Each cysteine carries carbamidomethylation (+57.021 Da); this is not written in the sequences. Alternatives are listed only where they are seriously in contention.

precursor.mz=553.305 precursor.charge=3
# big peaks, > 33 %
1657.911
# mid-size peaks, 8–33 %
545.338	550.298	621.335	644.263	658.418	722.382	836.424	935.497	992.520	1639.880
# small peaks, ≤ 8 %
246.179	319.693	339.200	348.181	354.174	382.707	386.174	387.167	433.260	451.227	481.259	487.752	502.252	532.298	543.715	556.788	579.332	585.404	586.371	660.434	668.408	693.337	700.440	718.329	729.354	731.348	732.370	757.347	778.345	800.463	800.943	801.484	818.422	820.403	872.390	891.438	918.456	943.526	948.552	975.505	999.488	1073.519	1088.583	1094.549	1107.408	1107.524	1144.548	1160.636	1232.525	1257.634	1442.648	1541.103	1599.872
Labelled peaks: 585.404 y5, 700.440 y6, 801.484 y7, 948.552 y8, 532.298 y9^2, 1160.636 y10, 1073.519 b9, 1144.548 b10, 1257.634 b11, 481.259 b4-NH3, 693.337 b6-NH3, 1657.911 parent
Rank 1: RGQRPDFTDAIILR, very likely, 90%
PTMs: none | Share of listed intensity explained: 35% | Neutral mass: 1656.893 Da | Stretches of unproven order: R1-R4, I12-R14

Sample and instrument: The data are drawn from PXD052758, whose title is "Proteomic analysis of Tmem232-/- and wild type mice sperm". Material from Mus musculus was analysed. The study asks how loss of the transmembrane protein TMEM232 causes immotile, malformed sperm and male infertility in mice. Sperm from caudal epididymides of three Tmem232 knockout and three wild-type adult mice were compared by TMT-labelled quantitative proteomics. Recorded for this sample: material: sperm from caudal epididymis; time: 8 weeks old; multiplexed genotypes: Tmem232 knockout and wild type. The digest was prepared with trypsin. Instrument | timsTOF Pro. Where isotope peaks gave a fragment's charge, it was converted to its singly charged m/z.